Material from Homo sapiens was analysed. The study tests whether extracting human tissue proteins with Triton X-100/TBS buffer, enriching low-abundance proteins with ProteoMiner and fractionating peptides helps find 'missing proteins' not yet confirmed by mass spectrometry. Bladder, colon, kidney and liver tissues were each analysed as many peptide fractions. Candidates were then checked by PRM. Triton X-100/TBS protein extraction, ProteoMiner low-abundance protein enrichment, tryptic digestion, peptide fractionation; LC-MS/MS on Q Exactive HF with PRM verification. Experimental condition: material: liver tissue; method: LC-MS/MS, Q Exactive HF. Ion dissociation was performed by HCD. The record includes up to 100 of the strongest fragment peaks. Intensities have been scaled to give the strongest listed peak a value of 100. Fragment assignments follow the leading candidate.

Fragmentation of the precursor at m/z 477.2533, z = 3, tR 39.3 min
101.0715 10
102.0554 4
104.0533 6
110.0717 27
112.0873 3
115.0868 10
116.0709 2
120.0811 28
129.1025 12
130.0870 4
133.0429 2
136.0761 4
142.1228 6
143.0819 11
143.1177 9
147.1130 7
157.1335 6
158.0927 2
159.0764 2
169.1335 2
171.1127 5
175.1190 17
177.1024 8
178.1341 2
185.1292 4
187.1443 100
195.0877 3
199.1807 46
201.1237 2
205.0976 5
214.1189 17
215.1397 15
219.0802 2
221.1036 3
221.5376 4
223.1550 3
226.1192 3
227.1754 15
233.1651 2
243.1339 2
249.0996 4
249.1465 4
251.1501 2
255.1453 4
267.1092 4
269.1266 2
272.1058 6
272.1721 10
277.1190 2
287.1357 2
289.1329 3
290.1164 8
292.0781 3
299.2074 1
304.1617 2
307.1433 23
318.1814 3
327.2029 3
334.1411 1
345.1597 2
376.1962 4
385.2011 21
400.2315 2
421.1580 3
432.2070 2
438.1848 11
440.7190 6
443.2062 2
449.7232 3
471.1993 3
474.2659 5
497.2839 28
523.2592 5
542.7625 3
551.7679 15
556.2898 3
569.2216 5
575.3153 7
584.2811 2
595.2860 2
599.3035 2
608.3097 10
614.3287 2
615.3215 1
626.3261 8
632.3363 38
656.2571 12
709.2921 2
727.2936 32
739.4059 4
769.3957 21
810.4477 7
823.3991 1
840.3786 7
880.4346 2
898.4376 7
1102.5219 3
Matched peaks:
175.1190  y1
304.1617  y2
474.2659  y4
575.3153  y5
632.3363  y6
769.3957  y7
385.2011  y7(2+)
898.4376  y8
449.7232  y8(2+)
523.2592  y9(2+)
1102.5219  y10
551.7679  y10(2+)
608.3097  y11(2+)
215.1397  b2
158.0927  y1-17
287.1357  y2-17
614.3287  y6-18
376.1962  y7-18(2+)
880.4346  y8-18
440.7190  y8-18(2+)
542.7625  y10-18(2+)
599.3035  y11-18(2+)
187.1443  a2
143.1177  internal-IG-28
159.0764  internal-GT
171.1127  internal-IG
177.1024  internal-GF-28
195.0877  internal-HG
199.1807  internal-II-28
205.0976  internal-GF
227.1754  internal-II
249.0996  internal-EH-18
267.1092  internal-EH
277.1190  internal-FE
318.1814  internal-IGF
334.1411  internal-GFE
471.1993  internal-GFEH
102.0554  imm. E
110.0717  imm. H
112.0873  imm. R-17
120.0811  imm. F
Proposed peptide: TIIGFEHGTAVER [99%]
PTMs: none
Calculated monoisotopic mass: 1428.7361 Da
Precursor error: +1.4 ppm
Matched intensity: 58%
Backbone bonds with an ion: 10 of 12
Source protein: Bile salt export pump (ABCB11, O95342)
Residues: 625-637
Organism: Homo sapiens
Observed mass: 1428.738 Da